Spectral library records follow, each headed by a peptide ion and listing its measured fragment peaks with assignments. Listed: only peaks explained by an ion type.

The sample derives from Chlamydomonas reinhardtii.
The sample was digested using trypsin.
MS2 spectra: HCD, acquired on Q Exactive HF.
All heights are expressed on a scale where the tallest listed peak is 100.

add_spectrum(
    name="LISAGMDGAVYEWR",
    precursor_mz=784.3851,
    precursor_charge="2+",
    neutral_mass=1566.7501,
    MZ=np.array([102.056,104.053,112.087,131.082,136.076,143.118,158.093,159.077,159.092,161.074,171.113,173.056,173.128,175.119,183.113,189.070,199.181,201.124,216.098,227.175,228.135,244.092,260.106,293.112,296.197,304.097,314.207,329.182,343.162,344.170,347.138,361.198,367.235,375.133,442.268,490.241,636.280,653.304,752.373,823.415,880.430,995.459,1126.499,1183.521,1254.557,1323.579,1324.561,1341.593]),
    height=np.array([2,6,2,9,7,3,2,10,10,3,3,2,2,18,3,3,100,7,19,35,4,3,2,2,13,5,11,6,2,4,3,30,4,3,2,7,2,19,15,7,44,30,11,30,15,3,2,43]),
    annotation=["immonium E","immonium M","immonium R-NH3","internal SA-CO","immonium Y","internal AV-CO","y1-NH3+","internal SA","immonium W","internal GM-CO","internal AV","internal DG","internal IS-CO","y1+","internal IS-H2O","internal GM","a2+","internal IS","internal SAG","b2+","internal GAV","internal DGA","internal AGM","internal YE","b3-H2O+","internal GMD","b3+","internal ISAG","internal DGAV","y2-NH3+","internal SAGM","y2+","b4-H2O+","internal AGMD","b5+","y3+","y4-NH3+","y4+","y5+","y6+","y7+","y8+","y9+","y10+","y11+","y12-H2O+","y12-NH3+","y12+"]
)
Est. probability: 0.99

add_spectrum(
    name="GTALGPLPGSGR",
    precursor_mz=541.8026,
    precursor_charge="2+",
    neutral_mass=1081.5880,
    MZ=np.array([141.066,158.092,159.077,175.119,212.103,230.113,232.140,325.186,382.206,456.219,569.307,683.383,740.404,853.482,924.518]),
    height=np.array([23,6,7,15,90,26,6,6,6,11,19,74,100,11,9]),
    annotation=["b2-H2O+","y1-NH3+","b2+","y1+","b3-H2O+","b3+","y2+","b4-H2O+","b5-H2O+","y5-NH3+","y6-NH3+","y7+","y8+","y9+","y10+"]
)
Est. probability: 0.99